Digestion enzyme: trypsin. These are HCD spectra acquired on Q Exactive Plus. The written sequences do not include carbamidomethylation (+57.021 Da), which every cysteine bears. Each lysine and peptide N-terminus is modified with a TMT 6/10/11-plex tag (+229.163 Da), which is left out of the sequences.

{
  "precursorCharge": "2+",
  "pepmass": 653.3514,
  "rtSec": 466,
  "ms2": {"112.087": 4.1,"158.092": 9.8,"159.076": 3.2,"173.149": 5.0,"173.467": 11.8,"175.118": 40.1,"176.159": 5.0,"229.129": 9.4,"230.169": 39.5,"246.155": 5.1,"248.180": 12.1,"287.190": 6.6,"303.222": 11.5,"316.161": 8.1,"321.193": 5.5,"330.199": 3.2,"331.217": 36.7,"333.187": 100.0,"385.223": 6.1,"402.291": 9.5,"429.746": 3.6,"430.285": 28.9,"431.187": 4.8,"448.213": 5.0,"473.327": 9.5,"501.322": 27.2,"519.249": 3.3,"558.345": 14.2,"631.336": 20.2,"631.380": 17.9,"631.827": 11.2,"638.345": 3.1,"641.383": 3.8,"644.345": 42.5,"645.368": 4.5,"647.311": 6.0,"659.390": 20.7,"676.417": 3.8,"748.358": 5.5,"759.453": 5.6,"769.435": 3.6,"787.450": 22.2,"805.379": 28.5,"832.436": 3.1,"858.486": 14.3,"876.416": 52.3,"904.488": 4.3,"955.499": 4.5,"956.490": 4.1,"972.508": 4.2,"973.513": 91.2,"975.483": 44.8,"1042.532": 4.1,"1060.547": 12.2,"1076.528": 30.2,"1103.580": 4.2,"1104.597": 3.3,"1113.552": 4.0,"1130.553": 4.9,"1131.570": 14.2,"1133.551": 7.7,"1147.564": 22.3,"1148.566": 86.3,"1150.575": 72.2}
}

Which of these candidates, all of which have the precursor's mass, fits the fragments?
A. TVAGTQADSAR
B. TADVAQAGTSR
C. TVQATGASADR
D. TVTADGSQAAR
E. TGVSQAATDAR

A. Matched b and y ions: 19 for A, 4 for B, 12 for C, 8 for D and 6 for E.

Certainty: confident
Identified fragments: imm R-NH3 (112.087) | y1-NH3 (158.092) | internal GT (159.076) | y1 (175.118) | y2-NH3 (229.129) | whole tag (230.169) | y2 (246.155) | a1 (303.222) | y3-NH3 (316.161) | b1 (331.217) | y3 (333.187) | a2 (402.291) | b2 (430.285) | y4-NH3 (431.187) | y4 (448.213) | a3 (473.327) | b3 (501.322) | y5 (519.249) | b4 (558.345) | b5-H2O (641.383) | p-H2O++ (644.345) | y6 (647.311) | b5 (659.390) | y7 (748.358) | a6 (759.453) | b6-H2O (769.435) | b6 (787.450) | y8 (805.379) | b7 (858.486) | y9 (876.416) | b8-H2O (955.499) | b8-NH3 (956.490) | b8 (973.513) | y10 (975.483) | b9-H2O (1042.532) | b9 (1060.547)